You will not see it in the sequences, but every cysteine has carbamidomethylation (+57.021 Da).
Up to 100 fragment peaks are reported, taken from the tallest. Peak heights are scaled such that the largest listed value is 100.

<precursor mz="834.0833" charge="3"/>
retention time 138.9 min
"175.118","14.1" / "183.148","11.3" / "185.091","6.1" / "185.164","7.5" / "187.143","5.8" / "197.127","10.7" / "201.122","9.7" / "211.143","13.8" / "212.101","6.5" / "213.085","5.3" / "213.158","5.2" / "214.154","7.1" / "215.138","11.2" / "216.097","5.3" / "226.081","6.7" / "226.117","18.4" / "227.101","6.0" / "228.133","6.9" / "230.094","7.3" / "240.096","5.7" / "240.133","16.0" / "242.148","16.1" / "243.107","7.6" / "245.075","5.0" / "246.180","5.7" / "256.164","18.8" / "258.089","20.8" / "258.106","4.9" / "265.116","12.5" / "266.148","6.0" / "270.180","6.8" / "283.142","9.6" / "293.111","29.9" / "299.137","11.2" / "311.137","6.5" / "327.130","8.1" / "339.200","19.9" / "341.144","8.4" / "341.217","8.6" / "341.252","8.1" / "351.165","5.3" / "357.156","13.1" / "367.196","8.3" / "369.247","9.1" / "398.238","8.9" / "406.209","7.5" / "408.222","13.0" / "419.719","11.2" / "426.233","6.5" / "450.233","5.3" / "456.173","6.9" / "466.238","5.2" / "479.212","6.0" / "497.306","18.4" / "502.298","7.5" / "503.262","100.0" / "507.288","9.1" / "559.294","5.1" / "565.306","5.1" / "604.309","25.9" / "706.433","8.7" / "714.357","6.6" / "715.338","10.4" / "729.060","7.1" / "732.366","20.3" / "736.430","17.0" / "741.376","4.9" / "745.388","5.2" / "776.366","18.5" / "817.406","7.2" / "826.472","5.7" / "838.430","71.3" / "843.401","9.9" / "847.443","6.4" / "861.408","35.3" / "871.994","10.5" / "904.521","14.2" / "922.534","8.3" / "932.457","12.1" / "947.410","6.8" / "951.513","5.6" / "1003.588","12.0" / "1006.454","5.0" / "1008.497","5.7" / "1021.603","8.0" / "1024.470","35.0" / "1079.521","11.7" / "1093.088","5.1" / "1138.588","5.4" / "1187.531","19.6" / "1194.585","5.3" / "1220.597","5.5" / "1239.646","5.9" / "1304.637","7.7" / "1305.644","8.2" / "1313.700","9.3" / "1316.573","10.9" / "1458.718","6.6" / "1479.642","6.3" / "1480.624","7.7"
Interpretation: VGVLQPAAVSVYEYYEQTPCVK (confidence 99%)
Calculated monoisotopic mass: 2499.2356 Da
Mass error: -3.0 ppm
Bonds covered: 15 of 21
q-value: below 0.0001
Measured neutral mass: 2499.228 Da
Labelled peaks: 246.180: y2; 406.209: y3; 503.262: y4; 604.309: y5; 732.366: y6; 861.408: y7; 1024.470: y8; 1187.531: y9; 1316.573: y10; 1479.642: y11; 256.164: b3; 369.247: b4; 497.306: b5; 736.430: b8; 922.534: b10; 1021.603: b11; 1313.700: b13; 714.357: y6-18; 715.338: y6-17; 843.401: y7-18; 1006.454: y8-18; 904.521: b10-18; 1003.588: b11-18; 341.252: a4; 240.133: int PAA; 242.148: int AAV; 270.180: int GVL; 339.200: int LQP; 341.217: int VLQ; 357.156: int PCV; 398.238: int GVLQ; 426.233: int PAAVS; 456.173: int YEY; 479.212: int SVYE

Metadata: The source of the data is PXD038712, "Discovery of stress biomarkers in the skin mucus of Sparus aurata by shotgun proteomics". The sample comes from Sparus aurata. Sample conditions: material: skin mucus; treatment: hypoxia. Peptides were generated by digestion with trypsin. The peptides were measured on Q Exactive.